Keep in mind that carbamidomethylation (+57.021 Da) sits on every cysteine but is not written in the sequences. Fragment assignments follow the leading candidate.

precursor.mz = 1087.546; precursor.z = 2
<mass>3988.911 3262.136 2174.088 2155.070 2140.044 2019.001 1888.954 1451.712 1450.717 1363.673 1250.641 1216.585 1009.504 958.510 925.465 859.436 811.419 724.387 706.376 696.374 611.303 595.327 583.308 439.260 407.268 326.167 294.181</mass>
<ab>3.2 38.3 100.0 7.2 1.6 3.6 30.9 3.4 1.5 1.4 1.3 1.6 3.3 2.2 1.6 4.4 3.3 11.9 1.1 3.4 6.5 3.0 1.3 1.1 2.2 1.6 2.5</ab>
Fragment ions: y2 +FK = 294.181, y3 +I = 407.268, y5 +GM = 595.327, y6 +T = 696.374, y7 +Y = 859.436, y8 +V = 958.510, y11 +NYQ = 1363.673, y12 +S = 1450.717, y16 = 1888.954, y17++ +E = 1009.504, b6 = 611.303, b7 +L = 724.387, b8 +S = 811.419, b9 +N = 925.465, b11 +YQ = 1216.585, b7-H2O = 706.376, a6 = 583.308, precursor = 2174.088
ID: GVEPDLLSNYQVYTGMIFK 0.99
Mods: none; Chemical formula: C100H152N22O30S; Share of listed intensity explained: 75%; Backbone bonds with an ion: 12 of 18; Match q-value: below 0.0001; Precursor neutral mass: 2173.077 Da; Order not shown by the fragments: G1-V2, P4-L6, Y10-Q11, G15-M16, F18-K19

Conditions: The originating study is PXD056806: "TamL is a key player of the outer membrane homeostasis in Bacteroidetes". Sample source (organism): Flavobacterium johnsoniae. The sample: medium: CYE medium. The peptides result from digestion with trypsin. The instrument in this experiment was timsTOF Pro.